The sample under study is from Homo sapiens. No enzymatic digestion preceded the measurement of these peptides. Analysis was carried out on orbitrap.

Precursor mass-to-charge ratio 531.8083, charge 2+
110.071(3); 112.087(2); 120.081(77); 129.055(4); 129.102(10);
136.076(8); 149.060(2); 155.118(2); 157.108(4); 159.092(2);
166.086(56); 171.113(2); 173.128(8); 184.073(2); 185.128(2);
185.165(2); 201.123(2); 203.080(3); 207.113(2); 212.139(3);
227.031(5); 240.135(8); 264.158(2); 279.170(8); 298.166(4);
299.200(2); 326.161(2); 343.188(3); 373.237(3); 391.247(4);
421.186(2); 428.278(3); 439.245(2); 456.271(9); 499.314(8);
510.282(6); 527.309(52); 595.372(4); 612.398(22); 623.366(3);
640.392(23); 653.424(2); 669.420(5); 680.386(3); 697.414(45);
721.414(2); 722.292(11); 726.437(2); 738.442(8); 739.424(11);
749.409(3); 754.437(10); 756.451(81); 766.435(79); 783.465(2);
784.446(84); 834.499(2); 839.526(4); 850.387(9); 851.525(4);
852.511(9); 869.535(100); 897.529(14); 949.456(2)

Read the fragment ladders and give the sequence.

At charge 2+, a precursor m/z of 531.8083 gives a neutral mass of 1061.602 Da.

b ions read from the N-terminal end; the starting point is a proton (1.007):
b2 343.188: +342.181 = maybe R + W; order not shown
b3 456.271: +113.083 = L/I
b4 527.309: +71.038 = A
b5 640.392: +113.083 = L/I
b6 697.414: +57.022 = G
b7 784.446: +87.032 = S
b8 897.529: +113.083 = L/I
Mass difference, last b ion to MH+ minus H2O: 147.07 = F

From these steps alone: [342.181 Da]LALGSLF. Leu and Ile weigh the same, so both are written L.

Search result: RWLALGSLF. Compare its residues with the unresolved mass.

342.181 Da is RW, whose residues add up to 342.180.
Calculated mass 1061.602 Da; observed 1061.602 Da.

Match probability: 99%
Labelled peaks: 869.535 -> a8; 784.446 -> b7; 756.451 -> a7; 766.435 -> b7-H2O; 120.081 -> immonium F; 166.086 -> y1; 527.309 -> b4; 697.414 -> b6; 640.392 -> b5; 612.398 -> a5; 897.529 -> b8; 456.271 -> b3; 173.128 -> internal SL-CO; 499.314 -> a4; 279.170 -> y2; 510.282 -> b4-NH3; 669.420 -> a6; 680.386 -> b6-NH3; 428.278 -> a3; 623.366 -> b5-NH3; 343.188 -> b2; 112.087 -> immonium R-NH3; 326.161 -> b2-NH3; 264.158 -> b4++; 439.245 -> b3-NH3; 159.092 -> immonium W; 185.128 -> internal LA; 201.123 -> internal SL; 171.113 -> internal LG